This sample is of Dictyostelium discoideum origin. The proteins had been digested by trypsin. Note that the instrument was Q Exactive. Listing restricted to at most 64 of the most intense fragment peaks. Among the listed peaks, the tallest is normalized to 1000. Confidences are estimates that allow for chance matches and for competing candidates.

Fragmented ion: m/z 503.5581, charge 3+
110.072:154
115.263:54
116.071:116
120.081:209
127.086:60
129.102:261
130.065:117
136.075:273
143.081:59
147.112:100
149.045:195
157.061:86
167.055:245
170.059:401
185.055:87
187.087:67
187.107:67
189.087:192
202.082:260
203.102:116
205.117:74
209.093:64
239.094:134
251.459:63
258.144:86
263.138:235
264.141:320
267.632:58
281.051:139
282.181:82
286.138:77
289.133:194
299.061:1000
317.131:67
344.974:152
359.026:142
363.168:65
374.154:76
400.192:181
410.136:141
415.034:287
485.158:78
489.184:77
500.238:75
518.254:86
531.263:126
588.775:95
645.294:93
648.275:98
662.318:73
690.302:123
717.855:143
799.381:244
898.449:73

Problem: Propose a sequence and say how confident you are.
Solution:
#1 SNMDYVHQWNSK (prob. 0.99)

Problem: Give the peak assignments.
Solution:
immonium H	110.072
y1-H2O	129.102
immonium Y	136.075
y1	147.112
b2-NH3	185.055
b2	202.082
y6++	400.192
int. MDY	410.136
y8++	531.263
y9++	588.775
y5-NH3	645.294
y5	662.318
y6	799.381
y7	898.449

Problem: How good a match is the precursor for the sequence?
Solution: The error is +0.7 ppm relative to the theoretical m/z of 503.5577.